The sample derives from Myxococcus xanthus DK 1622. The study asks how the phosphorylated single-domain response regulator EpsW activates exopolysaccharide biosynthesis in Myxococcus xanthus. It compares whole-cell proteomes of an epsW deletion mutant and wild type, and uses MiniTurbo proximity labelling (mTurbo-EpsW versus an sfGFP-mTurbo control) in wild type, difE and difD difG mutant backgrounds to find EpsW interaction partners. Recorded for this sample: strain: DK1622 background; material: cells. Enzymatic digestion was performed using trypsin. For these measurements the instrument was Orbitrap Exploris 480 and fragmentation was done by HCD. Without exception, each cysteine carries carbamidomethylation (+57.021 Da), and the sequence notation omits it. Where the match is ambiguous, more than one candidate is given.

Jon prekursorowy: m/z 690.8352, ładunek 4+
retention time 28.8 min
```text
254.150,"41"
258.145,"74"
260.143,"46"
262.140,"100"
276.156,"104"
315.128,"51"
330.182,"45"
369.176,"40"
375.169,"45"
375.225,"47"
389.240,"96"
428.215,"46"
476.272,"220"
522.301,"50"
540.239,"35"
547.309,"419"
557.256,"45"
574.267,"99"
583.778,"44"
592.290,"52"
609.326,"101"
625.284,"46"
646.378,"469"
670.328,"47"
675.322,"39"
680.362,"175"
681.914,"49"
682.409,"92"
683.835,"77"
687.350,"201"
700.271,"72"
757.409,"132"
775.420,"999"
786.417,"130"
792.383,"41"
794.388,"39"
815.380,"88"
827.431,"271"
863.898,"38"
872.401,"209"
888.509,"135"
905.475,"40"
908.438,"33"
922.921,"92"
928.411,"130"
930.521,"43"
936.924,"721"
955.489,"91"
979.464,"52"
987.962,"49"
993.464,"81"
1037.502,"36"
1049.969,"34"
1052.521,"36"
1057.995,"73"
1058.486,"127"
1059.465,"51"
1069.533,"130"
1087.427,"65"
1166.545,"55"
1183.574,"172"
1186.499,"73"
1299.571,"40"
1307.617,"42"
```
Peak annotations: y2+ 276.156; y3+ 389.240; y4+ 476.272; y5+ 547.309; y6+ 646.378; y7+ 775.420; y8+ 888.509; y14++ 794.388; y17++ 987.962; y18++ 1037.502; b2+ 260.143; b3+ 375.169; b5+ 574.267; b6+ 687.350; b7+ 786.417; b14++ 815.380; b15++ 872.401; b16++ 936.924; b17++ 993.464; b18++ 1057.995; b23++ 1307.617; y2-H2O+ 258.145; y7-H2O+ 757.409; b6-NH3+ 670.328; b12-H2O++ 675.322; b16-NH3++ 928.411; internal DQA 315.128; internal DQAI 428.215
Ranking: {"MKDQAIVCNIGHFDNEIEVASLEK": "90%"}
Chemical formula: C118H190N32O40S2; Monoisotopic mass: 2759.3259 Da; Precursor error: -5.1 ppm; Bonds covered: 16 of 23; Source protein: Adenosylhomocysteinase (ahcY, Q1CY84); Location: 335-358; Protein's organism: Myxococcus xanthus; Neutral mass: 2759.312 Da